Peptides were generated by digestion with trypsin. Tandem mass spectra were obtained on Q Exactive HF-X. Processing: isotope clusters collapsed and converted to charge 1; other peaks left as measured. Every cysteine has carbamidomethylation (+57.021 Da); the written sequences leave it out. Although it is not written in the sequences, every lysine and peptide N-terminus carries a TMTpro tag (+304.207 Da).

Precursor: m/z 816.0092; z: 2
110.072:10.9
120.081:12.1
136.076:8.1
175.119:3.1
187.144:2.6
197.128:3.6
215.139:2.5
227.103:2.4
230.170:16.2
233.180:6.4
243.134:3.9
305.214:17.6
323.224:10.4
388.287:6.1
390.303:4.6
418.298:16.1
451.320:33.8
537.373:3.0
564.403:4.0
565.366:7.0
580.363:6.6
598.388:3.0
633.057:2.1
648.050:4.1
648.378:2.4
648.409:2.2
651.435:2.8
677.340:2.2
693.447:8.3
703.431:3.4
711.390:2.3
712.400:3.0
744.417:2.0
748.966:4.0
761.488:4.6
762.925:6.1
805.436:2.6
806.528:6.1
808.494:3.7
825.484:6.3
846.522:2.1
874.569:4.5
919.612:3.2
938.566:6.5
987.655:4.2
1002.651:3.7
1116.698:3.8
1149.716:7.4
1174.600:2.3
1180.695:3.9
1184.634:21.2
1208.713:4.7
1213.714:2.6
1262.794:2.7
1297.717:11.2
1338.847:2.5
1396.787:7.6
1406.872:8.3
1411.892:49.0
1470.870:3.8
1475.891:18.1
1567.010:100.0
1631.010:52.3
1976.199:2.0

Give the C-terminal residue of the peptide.
Lysine (K).

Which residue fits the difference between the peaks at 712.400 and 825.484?
For a gap of 113.084, the match is leucine or isoleucine (L/I), with residue mass 113.084.

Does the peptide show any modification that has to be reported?
Yes, it carries oxidation on M3.

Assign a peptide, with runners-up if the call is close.
LFM[Oxidation]LLLEK
Match confidence: 99%

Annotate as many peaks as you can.
120.08 immonium F
305.21 intact tag
390.30 a1
418.30 b1
451.32 y1
537.37 a2
565.37 b2
580.36 y2
693.45 y3
712.40 b3
761.49 b4-CH4SO
806.53 y4
825.48 b4
874.57 b5-CH4SO
919.61 y5
938.57 b5
987.66 b6-CH4SO
1002.65 y6-CH4SO
1116.70 b7-CH4SO
1149.72 y7-CH4SO
1180.70 b7
1213.71 y7
1631.01 p

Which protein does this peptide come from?
DNA damage-binding protein 1 (DDB1, A0A9F2RAW5), residues 280 to 287.

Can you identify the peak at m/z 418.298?
The m/z 418.298 peak is b1, meaning the first residue (L), charge 1+.

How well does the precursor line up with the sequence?
Against the calculated m/z of 816.0085, the error is +0.8 ppm.